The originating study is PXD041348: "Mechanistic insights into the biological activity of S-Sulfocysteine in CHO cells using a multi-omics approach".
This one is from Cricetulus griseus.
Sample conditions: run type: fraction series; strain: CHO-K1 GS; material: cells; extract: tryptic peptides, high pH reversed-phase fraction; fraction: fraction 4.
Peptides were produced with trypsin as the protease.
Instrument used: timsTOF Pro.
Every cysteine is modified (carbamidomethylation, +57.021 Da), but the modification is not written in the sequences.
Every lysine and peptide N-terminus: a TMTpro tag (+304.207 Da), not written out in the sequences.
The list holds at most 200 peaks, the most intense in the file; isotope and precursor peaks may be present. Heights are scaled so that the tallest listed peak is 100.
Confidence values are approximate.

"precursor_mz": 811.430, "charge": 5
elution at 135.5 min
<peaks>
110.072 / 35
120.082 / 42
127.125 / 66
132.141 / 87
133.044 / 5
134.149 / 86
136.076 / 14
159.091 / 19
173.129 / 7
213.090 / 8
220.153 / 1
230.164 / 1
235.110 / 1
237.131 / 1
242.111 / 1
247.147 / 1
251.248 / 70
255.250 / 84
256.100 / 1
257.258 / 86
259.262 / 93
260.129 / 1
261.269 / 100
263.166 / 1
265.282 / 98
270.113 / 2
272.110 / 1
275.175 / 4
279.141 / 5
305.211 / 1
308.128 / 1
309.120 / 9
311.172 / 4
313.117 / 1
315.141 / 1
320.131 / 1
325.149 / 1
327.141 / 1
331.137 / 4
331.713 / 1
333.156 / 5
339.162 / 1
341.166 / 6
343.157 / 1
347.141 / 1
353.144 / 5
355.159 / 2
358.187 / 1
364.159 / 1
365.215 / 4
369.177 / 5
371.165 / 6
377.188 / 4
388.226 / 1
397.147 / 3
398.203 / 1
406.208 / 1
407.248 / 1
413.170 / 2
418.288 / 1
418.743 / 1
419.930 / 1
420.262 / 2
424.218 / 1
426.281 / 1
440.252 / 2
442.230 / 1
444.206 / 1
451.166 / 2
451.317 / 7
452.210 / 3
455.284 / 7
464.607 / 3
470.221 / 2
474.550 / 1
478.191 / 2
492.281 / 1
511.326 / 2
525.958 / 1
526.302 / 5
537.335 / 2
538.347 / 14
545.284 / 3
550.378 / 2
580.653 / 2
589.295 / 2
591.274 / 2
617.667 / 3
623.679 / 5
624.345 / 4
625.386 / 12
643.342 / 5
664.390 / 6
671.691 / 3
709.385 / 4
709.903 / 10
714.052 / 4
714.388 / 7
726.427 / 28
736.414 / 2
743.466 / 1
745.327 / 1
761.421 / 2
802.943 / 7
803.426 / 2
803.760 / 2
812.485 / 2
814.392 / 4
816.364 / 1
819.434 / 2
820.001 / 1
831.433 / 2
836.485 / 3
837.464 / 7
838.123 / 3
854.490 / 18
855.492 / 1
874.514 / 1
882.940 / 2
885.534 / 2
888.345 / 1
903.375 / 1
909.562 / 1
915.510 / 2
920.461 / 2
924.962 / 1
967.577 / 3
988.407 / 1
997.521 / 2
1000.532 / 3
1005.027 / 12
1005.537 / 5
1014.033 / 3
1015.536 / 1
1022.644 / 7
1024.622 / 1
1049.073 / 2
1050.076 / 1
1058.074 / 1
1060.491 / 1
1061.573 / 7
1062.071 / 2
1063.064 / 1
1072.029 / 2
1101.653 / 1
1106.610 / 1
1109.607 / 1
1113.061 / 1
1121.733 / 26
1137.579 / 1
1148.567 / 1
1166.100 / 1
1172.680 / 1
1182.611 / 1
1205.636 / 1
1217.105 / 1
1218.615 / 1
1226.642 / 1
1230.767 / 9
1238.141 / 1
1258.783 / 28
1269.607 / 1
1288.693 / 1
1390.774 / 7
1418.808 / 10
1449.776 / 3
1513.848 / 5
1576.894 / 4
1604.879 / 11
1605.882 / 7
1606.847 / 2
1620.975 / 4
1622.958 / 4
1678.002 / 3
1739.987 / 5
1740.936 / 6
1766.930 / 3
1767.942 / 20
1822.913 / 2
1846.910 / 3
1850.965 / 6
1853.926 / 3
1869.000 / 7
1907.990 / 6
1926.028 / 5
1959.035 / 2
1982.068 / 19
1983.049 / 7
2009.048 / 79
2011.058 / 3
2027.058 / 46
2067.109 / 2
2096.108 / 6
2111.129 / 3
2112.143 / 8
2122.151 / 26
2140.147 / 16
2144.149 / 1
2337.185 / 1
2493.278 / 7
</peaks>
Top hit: KGDIVHCWYTGTLPDGTVFDTNIQTSSK (secure, 98%)
Modified residues: only the fixed ones
Elemental formula: C162[13C]21H285N39[15N]6O55S
Share of listed intensity explained: 48%
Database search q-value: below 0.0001
Peak assignments:
  110.072 Imm-H
  120.082 Imm-F
  127.125 reporter ion
  132.141 reporter ion
  133.044 Imm-C(cam)
  134.149 reporter ion
  136.076 Imm-Y
  159.091 Imm-W
  305.211 cleaved tag
  418.743 y5-H2O^2
  420.262 b6^3
  444.206 internal DTNI
  451.317 y1
  455.284 b3^2
  470.221 internal PDGTV
  478.191 internal FDTN
  538.347 y2
  623.679 b10^3
  625.386 y3
  709.903 b7^2
  714.052 b13^3
  714.388 b13^3+i
  726.427 y4
  802.943 b8^2
  836.485 y5-H2O
  837.464 y5-NH3
  854.490 y5
  855.492 y5+i
  909.562 b3
  967.577 y6
  1005.027 b12-H2O^2
  1005.537 b12-H2O^2+i
  1014.033 b12^2
  1022.644 b4
  1061.573 b13-H2O^2
  1062.071 b13-H2O^2+i
  1258.783 b6
  1418.808 b7
  1576.894 a8
  1604.879 b8
  1605.882 b8+i
  1767.942 b9
  1850.965 b10-H2O
  1869.000 b10
  1907.990 b11-H2O
  1926.028 b11
  2009.048 b12-H2O
  2027.058 b12
  2112.143 a13
  2122.151 b13-H2O
  2140.147 b13
  2493.278 b17-NH3